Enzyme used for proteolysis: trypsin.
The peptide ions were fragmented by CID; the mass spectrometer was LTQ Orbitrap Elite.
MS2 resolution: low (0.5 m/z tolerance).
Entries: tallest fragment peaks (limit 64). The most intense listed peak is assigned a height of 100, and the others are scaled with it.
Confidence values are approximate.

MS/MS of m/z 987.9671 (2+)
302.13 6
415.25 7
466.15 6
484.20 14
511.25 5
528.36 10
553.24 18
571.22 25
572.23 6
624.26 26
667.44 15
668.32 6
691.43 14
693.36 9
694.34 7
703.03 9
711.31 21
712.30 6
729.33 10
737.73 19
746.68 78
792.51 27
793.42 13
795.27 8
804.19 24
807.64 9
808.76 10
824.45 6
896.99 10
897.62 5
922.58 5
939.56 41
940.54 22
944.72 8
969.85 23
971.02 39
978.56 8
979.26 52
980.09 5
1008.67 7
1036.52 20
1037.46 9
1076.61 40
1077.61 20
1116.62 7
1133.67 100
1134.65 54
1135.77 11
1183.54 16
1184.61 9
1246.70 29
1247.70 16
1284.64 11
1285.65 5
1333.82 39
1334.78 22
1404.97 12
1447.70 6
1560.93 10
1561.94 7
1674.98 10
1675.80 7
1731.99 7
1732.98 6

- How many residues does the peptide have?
  The peptide has 19 residues.

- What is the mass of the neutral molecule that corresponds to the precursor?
  M = (m/z − 1.00728) × 2 = 1973.920 Da.

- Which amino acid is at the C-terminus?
  Lysine, i.e. K.

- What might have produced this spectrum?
  (-17.03)-QAGEDSASLGHFTYLNGPK [99%]

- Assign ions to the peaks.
  415.25 = y4, 466.15 = b5-18, 484.20 = b5, 511.25 = y5-17, 528.36 = y5, 553.24 = b6-18, 571.22 = b6, 572.23 = b6 iso1, 624.26 = b7-18, 667.44 = y12^2+, 691.43 = y6, 703.03 = y13^2+, 711.31 = b8-18, 729.33 = b8, 746.68 = y14^2+, 792.51 = y7, 793.42 = y7 iso1, 804.19 = y15^2+, 824.45 = b9-18, 896.99 = y17^2+, 922.58 = y8-17, 939.56 = y8, 940.54 = y8 iso1, 979.26 = precursor-18^2+, 1036.52 = b11, 1037.46 = b11 iso1, 1076.61 = y9, 1077.61 = y9 iso1, 1116.62 = y10-17, 1133.67 = y10, 1134.65 = y10 iso1, 1183.54 = b12, 1184.61 = b12 iso1, 1246.70 = y11, 1247.70 = y11 iso1, 1284.64 = b13, 1285.65 = b13 iso1, 1333.82 = y12, 1334.78 = y12 iso1, 1404.97 = y13, 1447.70 = b14, 1731.99 = b17, 1732.98 = b17 iso1

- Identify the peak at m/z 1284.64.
  For m/z 1284.64, the assignment is b13: the first 13 residues (QAGEDSASLGHFT), charge 1+.

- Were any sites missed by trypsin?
  None.

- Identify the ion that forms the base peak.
  The identity of the m/z 1133.67 peak is y10: the last 10 residues (GHFTYLNGPK), charge 1+.